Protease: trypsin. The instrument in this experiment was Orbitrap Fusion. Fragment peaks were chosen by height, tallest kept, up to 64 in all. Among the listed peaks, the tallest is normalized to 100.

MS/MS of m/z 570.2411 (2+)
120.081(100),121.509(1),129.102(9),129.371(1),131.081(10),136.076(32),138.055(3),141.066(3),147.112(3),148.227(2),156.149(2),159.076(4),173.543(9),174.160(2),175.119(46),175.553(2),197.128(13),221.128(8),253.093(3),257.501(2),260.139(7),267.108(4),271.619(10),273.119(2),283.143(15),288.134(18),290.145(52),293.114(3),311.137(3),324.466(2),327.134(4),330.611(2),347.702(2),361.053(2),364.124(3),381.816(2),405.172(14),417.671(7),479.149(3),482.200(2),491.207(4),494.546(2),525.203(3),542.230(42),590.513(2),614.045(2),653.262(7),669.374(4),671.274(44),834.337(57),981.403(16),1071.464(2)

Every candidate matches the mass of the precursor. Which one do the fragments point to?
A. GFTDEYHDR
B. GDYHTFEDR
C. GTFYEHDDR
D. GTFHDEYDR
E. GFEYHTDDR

GTFYEHDDR, option C. Match counts for b and y ions: 4 for A, 2 for B, 11 for C, 7 for D and 3 for E.

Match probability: 99%
Identified fragments:
- 120.081: immonium F
- 131.081: a2
- 136.076: immonium Y
- 141.066: b2-H2O
- 159.076: b2
- 175.119: y1
- 253.093: int. HD
- 267.108: int. EH
- 271.619: y4 2+
- 273.119: y2-NH3
- 283.143: int. FY-CO
- 288.134: b3-H2O
- 290.145: y2
- 293.114: int. YE
- 311.137: int. FY
- 327.134: y5-H2O 2+
- 405.172: y3
- 417.671: y6 2+
- 482.200: y7-H2O 2+
- 491.207: y7 2+
- 525.203: y4-NH3
- 542.230: y4
- 653.262: y5-H2O
- 671.274: y5
- 834.337: y6
- 981.403: y7